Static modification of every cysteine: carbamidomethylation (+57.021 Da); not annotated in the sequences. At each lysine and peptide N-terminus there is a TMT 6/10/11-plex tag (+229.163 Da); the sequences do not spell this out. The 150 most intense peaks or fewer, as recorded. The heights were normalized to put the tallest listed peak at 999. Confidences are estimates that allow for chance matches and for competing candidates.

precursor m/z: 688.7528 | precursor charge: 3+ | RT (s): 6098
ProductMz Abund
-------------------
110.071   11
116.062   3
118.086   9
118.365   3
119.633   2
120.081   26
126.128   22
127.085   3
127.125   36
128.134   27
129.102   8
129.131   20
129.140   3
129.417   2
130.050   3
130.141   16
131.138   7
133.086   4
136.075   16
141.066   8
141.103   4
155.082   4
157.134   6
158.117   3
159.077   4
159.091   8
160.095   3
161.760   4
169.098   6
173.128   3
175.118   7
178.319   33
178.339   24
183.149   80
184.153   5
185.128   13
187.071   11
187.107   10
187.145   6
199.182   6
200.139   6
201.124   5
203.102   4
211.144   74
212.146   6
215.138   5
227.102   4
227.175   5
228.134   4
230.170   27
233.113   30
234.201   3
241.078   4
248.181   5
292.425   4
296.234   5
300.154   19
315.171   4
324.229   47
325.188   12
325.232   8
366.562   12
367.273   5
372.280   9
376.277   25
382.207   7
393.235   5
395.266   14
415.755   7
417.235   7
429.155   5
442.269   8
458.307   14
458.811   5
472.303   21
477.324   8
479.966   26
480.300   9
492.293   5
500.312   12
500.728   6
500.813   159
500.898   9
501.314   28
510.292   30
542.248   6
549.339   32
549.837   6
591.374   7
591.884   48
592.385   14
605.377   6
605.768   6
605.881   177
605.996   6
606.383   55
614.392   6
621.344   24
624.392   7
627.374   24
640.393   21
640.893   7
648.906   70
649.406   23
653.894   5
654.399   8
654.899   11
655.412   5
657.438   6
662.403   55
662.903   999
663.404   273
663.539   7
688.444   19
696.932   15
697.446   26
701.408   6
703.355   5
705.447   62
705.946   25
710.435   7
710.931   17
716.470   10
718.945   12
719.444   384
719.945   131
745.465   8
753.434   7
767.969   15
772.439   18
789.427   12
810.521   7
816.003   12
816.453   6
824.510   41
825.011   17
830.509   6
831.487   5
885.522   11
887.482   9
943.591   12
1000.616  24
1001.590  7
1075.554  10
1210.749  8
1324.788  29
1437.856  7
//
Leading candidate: KEGGLGPLNIPLLADV
Reliability: 99%
Alternative assignments: none close
Mods: only the fixed ones; Monoisotopic mass: 2063.2396 Da; Matched intensity: 75%; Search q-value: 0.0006; Protein: Peroxiredoxin-2 (PRDX2, P32119); Protein positions: 92-107; Precursor neutral mass: 2063.237 Da; Specificity: one end was not made by the enzyme; Residues the ladder does not order: K1-E2, L13-A14
Ion assignments:
m/z 118.086: y1
m/z 233.113: y2
m/z 417.235: y4
m/z 627.374: y6
m/z 716.470: b2
m/z 830.509: b4
m/z 943.591: b5
m/z 472.303: b5++
m/z 1000.616: b6
m/z 500.813: b6++
m/z 549.339: b7++
m/z 1210.749: b8
m/z 605.881: b8++
m/z 1324.788: b9
m/z 662.903: b9++
m/z 719.444: b10++
m/z 767.969: b11++
m/z 824.510: b12++
m/z 653.894: b9-H2O++
m/z 710.435: b10-H2O++
m/z 710.931: b10-NH3++
m/z 816.003: b12-NH3++
m/z 127.085: int. GP-CO
m/z 155.082: int. GP
m/z 157.134: int. LA-CO
m/z 159.077: int. EG-CO
m/z 183.149: int. PL-CO
m/z 185.128: int. LA
m/z 187.071: int. EG
m/z 199.182: int. LL-CO
m/z 200.139: int. LN-CO
m/z 211.144: int. PL
m/z 227.175: int. LL
m/z 228.134: int. LN
m/z 300.154: int. LAD
m/z 324.229: int. IPL
m/z 325.188: int. PLN
m/z 382.207: int. GPLN
m/z 395.266: int. PLLA
m/z 510.292: int. PLLAD
m/z 230.170: intact tag
m/z 126.128: reporter
m/z 127.125: reporter
m/z 128.134: reporter
m/z 129.131: reporter
m/z 129.140: reporter
m/z 130.141: reporter
m/z 131.138: reporter
m/z 184.153: int. PL-CO isotope
m/z 212.146: int. PL isotope
m/z 325.232: int. IPL isotope
m/z 501.314: b6++ isotope
m/z 549.837: b7++ isotope
m/z 606.383: b8++ isotope
m/z 654.399: b9-H2O++ isotope
m/z 654.899: b9-H2O++ 2nd isotope
m/z 663.404: b9++ isotope
m/z 719.945: b10++ isotope
m/z 825.011: b12++ isotope

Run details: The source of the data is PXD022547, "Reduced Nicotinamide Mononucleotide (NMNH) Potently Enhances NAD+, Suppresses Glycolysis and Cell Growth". The sample derives from Homo sapiens. Conditions of this sample: material: cultured cells. Protease used: trypsin. Tandem mass spectra were obtained on Orbitrap Fusion Lumos by means of HCD fragmentation.